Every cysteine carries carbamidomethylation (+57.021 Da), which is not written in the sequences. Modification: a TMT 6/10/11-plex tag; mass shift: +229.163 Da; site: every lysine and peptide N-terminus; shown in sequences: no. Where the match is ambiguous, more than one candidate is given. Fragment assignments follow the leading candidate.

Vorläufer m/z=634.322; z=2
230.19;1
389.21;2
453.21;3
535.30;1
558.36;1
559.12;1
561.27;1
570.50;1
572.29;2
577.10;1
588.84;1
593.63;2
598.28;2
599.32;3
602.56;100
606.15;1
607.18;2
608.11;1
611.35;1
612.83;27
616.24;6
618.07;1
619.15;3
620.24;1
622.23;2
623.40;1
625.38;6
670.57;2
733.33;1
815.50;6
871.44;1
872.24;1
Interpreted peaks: y3 +M(ox)MR 453.21, b6 815.50, prec-H2O(2+) 625.38
Possible peptides: {"ASALQDM(ox)MR": "50%", "ASALQDMM(ox)R": "40%"}
Localization is not certain.
Taxon: Homo sapiens

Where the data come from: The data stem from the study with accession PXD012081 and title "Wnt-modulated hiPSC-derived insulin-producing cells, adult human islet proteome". Material from Homo sapiens was analysed. Sample conditions: run type: fraction series; material: hiPSC-derived pancreatic endocrine cells and adult pancreatic islets (mixed in TMT pool); extract: basic pH reversed-phase peptide fraction. Enzyme used for proteolysis: trypsin. The spectra come from Orbitrap Fusion, and fragmentation was by CID. Low-resolution MS/MS; allow 0.5 m/z on fragment masses.